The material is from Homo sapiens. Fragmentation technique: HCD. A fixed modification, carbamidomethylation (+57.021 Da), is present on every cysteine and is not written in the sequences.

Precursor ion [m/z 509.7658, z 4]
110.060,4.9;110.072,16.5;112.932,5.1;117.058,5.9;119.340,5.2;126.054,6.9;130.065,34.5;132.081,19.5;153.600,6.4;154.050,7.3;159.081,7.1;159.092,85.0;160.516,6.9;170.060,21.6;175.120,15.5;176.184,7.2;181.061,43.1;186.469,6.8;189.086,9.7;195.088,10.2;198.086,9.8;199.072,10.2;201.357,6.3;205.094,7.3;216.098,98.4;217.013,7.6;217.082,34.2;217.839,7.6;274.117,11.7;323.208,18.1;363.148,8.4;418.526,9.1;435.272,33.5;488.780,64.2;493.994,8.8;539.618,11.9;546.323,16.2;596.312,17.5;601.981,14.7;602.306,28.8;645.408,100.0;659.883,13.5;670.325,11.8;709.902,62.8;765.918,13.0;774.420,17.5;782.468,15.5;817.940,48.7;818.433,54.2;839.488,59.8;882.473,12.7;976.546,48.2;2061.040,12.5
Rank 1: SQWSETDLLHGHPLFLR [0.99]
Modified residues: none
Molecular formula: C93H138N26O26
Share of listed intensity explained: 64%
Source protein: DNA ligase 3 (LIG3, P49916)
Residues: 36-52
Peak labels:
m/z 645.408: y5
m/z 216.098: b2
m/z 159.092: Imm-W
m/z 488.780: y8²⁺
m/z 709.902: y12²⁺
m/z 839.488: y7
m/z 817.940: y14²⁺
m/z 976.546: y8
m/z 217.082: SE internal
m/z 435.272: y3
m/z 323.208: y5²⁺
m/z 774.420: y13²⁺
m/z 110.072: Imm-H
m/z 175.120: y1
m/z 782.468: y6
m/z 765.918: y13-NH3²⁺
m/z 274.117: WS internal
m/z 199.072: b2-NH3
m/z 195.088: HG internal
m/z 198.086: b2-H2O
m/z 189.086: SE-CO internal